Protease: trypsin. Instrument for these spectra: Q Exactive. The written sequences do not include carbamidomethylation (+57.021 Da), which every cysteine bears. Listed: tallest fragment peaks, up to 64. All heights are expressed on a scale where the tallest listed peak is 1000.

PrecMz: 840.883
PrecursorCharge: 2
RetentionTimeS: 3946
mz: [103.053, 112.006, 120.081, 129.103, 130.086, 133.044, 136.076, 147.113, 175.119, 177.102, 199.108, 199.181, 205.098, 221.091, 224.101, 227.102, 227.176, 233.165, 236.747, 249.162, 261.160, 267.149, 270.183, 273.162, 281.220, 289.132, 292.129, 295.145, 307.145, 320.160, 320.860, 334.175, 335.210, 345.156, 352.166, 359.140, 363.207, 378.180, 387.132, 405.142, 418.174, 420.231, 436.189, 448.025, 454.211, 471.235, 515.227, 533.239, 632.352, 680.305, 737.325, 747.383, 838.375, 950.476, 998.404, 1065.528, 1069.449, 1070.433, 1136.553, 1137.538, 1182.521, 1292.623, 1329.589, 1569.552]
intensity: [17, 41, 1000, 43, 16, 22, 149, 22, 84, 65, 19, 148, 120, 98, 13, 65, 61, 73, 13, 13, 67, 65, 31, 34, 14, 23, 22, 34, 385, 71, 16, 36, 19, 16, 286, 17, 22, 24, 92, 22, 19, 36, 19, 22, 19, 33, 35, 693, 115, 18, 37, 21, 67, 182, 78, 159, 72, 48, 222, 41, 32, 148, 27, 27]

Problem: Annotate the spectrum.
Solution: 147.113 -> y1 | 307.145 -> y2 | 436.189 -> y3 | 533.239 -> y4 | 680.305 -> y5 | 737.325 -> y6 | 838.375 -> y7 | 998.404 -> y8 | 1069.449 -> y9 | 1182.521 -> y10 | 1329.589 -> y11 | 205.098 -> b2 | 352.166 -> b3 | 129.103 -> y1-H2O | 130.086 -> y1-NH3 | 289.132 -> y2-H2O | 418.174 -> y3-H2O | 515.227 -> y4-H2O | 177.102 -> a2 | 199.108 -> internal-PE-CO | 227.102 -> internal-PE | 233.165 -> internal-FL-CO | 261.160 -> internal-FL | 267.149 -> internal-FF-CO | 295.145 -> internal-FF | 387.132 -> internal-PEC | 120.081 -> imm. F | 133.044 -> imm. C(cam)

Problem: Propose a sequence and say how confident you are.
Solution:
1. FGFFLACTGFPECK (confidence 99%)

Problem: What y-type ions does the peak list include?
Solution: y1, y2, y3, y4, y5, y6, y7, y8, y9, y10 and y11.

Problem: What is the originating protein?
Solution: DNA topoisomerase 1 (topA, S6A1D6, Treponema pedis), residues 616 to 629.